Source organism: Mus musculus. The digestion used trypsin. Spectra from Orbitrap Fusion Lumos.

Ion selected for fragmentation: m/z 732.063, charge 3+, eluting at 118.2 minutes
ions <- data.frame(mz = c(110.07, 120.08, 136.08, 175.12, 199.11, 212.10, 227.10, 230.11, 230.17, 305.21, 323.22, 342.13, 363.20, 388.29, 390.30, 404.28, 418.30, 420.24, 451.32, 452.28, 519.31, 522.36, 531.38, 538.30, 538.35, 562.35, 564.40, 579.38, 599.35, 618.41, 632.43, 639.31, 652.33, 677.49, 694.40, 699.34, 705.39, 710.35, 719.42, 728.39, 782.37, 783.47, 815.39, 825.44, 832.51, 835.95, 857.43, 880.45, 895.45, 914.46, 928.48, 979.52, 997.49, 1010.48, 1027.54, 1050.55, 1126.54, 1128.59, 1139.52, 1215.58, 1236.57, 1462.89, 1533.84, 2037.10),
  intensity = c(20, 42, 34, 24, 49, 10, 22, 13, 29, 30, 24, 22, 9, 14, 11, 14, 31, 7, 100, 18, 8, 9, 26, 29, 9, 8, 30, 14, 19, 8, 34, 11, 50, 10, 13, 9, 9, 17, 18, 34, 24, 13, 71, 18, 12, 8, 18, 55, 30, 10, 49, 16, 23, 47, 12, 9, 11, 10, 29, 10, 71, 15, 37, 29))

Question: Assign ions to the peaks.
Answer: [(451.32, "y1"), (579.38, "y2"), (694.40, "y3"), (825.44, "y4"), (652.33, "b3"), (815.39, "b4"), (928.48, "b5"), (1027.54, "b6"), (1128.59, "b7"), (562.35, "y2-NH3"), (136.08, "imm Y"), (305.21, "whole tag")]

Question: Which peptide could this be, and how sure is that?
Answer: [TMTpro]-TMDYLVTQIMDQK[TMTpro]
P(correct): 0.99